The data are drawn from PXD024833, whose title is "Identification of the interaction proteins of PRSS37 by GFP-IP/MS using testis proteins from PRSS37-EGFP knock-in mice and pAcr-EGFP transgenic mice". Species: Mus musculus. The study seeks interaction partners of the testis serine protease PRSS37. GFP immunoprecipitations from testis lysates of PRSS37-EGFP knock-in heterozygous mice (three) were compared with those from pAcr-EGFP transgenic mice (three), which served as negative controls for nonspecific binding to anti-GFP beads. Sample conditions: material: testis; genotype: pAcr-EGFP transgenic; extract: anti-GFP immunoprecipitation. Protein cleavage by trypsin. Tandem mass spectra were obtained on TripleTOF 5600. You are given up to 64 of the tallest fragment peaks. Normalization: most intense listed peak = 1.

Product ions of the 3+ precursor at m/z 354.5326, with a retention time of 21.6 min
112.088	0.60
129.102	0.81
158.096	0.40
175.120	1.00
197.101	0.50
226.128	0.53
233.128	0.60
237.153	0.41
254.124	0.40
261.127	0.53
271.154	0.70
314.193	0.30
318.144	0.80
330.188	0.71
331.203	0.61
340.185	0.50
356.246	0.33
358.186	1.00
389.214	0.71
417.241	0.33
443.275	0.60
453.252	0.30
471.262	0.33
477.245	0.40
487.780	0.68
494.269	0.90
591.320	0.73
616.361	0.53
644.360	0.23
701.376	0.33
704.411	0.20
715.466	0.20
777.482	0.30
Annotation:
175.120  y1
318.144  int. PYG
330.188  a4
331.203  y3
358.186  b4
453.252  b5-H2O
471.262  b5
477.245  y4-NH3
487.780  y9^2+
494.269  y4
591.320  y5
704.411  y6
Proposed sequence: SGGRLPYGVR
Estimated confidence: near certain
Not ruled out: none
Modifications: none
Elemental formula: C46H76N16O13
Error: -1.7 ppm
Bonds covered: 6 of 9
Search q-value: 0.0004
From protein: ELKS/Rab6-interacting/CAST family member 1 (Erc1, Q99MI1)
Residues whose order the peaks leave open: G2-R4, G8-V9